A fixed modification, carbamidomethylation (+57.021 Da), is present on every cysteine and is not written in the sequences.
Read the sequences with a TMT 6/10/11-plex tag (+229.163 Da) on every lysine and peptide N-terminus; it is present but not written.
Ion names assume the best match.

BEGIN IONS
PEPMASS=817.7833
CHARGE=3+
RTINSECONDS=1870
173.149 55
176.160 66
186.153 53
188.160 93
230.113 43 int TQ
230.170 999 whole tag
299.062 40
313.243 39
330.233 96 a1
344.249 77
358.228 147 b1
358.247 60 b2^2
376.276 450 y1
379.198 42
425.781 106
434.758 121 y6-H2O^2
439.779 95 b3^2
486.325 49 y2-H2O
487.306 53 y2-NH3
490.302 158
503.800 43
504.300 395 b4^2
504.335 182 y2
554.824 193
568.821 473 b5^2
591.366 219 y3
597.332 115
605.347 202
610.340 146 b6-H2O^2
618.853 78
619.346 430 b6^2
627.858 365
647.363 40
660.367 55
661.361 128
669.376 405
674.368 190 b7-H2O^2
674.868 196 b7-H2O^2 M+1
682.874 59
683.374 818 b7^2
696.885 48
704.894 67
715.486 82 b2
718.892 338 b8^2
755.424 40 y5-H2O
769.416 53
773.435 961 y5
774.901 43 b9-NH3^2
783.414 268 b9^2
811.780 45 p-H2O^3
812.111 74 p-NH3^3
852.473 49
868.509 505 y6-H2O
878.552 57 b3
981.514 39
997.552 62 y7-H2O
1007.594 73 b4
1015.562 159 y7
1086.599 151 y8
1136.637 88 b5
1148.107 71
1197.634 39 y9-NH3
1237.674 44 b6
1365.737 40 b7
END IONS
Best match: QKYEETQAELE(-h2o)ASQK
Confidence: 85%
Modifications: dehydration on E11 | Formula: C99[13C]12H178N23[15N]3O35 | Calculated mass: 2450.3262 Da | Precursor mass error: +0.8 ppm | Matched intensity: 75% | Backbone bonds with an ion: 13 of 14 | Protein: Myosin-4 (Myh4, Q5SX39) | Location: 1462-1476 | Species: Mus musculus | Observed mass: 2450.328 Da

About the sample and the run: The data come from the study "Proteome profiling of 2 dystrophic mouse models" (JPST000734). Sample source (organism): Mus musculus. The sample: strain: C57BL/6 background; material: tibialis anterior muscle; health: mixed: healthy and Duchenne muscular dystrophy models; multiplexed genotypes: wild type, mdx, mdx52 (3 mice each); fraction: IEF fraction 71. Proteolysis: trypsin. Measured on Q Exactive (HCD).